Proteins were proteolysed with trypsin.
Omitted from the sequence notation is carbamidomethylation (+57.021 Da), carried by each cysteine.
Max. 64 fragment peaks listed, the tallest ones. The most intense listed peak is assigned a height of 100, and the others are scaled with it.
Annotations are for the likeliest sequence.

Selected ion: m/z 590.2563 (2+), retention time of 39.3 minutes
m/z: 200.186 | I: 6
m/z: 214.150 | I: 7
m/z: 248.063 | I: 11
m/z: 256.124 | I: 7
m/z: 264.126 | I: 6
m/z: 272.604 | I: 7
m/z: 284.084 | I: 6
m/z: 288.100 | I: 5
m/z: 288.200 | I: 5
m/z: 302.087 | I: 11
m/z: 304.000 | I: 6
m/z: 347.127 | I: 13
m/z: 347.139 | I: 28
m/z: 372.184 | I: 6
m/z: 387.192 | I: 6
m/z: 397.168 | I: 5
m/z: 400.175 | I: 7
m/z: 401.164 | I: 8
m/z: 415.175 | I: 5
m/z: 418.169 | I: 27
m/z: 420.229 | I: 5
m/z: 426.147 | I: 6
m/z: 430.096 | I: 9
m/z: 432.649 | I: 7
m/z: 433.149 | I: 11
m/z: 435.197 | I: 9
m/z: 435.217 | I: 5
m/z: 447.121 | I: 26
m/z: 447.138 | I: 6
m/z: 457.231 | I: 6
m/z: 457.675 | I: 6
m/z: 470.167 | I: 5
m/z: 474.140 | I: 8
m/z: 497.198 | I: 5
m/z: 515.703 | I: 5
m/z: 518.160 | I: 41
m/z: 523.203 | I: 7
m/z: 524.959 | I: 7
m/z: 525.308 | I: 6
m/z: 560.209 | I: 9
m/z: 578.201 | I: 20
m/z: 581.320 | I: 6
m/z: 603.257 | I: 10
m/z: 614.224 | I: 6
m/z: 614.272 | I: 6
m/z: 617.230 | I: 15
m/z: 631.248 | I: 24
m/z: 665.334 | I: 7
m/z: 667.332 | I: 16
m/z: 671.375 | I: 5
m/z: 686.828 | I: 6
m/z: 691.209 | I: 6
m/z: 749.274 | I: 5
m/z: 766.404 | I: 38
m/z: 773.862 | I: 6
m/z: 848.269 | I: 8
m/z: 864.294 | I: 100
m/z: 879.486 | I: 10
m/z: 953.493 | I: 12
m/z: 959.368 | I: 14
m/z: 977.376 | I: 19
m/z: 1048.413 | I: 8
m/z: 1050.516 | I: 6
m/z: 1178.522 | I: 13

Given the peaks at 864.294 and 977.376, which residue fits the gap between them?
A difference of 113.082 is observed; it matches leucine or isoleucine (L/I), residue mass 113.084.

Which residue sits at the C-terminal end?
Leucine or isoleucine (L/I).

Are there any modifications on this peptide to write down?
No modification to report.

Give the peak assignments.
m/z 347.139: b3
m/z 418.169: b4
m/z 578.201: b5
m/z 749.274: b7
m/z 864.294: b8
m/z 977.376: b9
m/z 1048.413: b10
m/z 959.368: b9-18

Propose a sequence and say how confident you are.
SCVACGNDIAL (confident)